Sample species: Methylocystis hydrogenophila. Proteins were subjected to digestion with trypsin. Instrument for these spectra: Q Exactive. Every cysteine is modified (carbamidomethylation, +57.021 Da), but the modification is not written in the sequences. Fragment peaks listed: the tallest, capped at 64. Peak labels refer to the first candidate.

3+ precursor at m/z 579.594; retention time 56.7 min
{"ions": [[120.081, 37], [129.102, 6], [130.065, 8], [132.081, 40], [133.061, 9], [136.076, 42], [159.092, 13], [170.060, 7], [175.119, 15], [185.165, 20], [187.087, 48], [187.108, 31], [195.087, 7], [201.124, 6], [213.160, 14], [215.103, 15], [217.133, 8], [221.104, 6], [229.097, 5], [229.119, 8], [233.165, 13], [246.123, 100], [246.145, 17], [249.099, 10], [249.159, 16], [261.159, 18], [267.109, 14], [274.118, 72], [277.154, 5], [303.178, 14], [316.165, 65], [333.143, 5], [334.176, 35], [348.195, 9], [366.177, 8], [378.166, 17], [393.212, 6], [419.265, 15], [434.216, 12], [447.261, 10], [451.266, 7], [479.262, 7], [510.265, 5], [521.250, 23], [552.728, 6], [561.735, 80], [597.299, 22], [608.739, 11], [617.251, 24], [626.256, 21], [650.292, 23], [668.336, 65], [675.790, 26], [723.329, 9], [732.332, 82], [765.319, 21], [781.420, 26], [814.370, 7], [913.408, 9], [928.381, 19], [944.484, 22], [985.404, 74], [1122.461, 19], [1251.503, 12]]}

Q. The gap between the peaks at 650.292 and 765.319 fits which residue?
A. Peak-to-peak difference 115.027; matches aspartate (D), residue mass 115.027.

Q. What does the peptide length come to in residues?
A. 15 residues long.

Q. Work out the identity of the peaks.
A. 136.08: imm Y, 159.09: imm W, 175.12: y1, 185.17: internal LV-CO, 195.09: internal HG, 201.12: internal VE-CO, 213.16: internal LV, 229.12: internal VE, 246.12: a2, 249.10: internal EH-H2O, 267.11: internal EH, 274.12: b2, 303.18: y3, 366.18: internal VEH, 479.26: internal LVEH, 521.25: y5, 552.73: y10-H2O²⁺, 561.74: y10²⁺, 597.30: b5-H2O, 617.25: y11-H2O²⁺, 626.26: y11²⁺, 650.29: y6, 675.79: y12²⁺, 723.33: y13-H2O²⁺, 732.33: y13²⁺, 765.32: y7, 928.38: y8, 985.40: y9, 1122.46: y10, 1251.50: y11

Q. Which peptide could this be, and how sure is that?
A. {"SWLVEHGYDEAM(+15.99)GAR": 0.99}

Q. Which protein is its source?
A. ATP-dependent Clp protease ATP-binding subunit ClpA (clpA, A0ABX6EH39, Methylocystis rosea), residues 702 to 716.

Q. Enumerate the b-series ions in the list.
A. b2.

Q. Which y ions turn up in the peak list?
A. y1, y3, y5, y6, y7, y8, y9, y10, y11, y12 and y13.

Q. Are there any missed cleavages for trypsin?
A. No.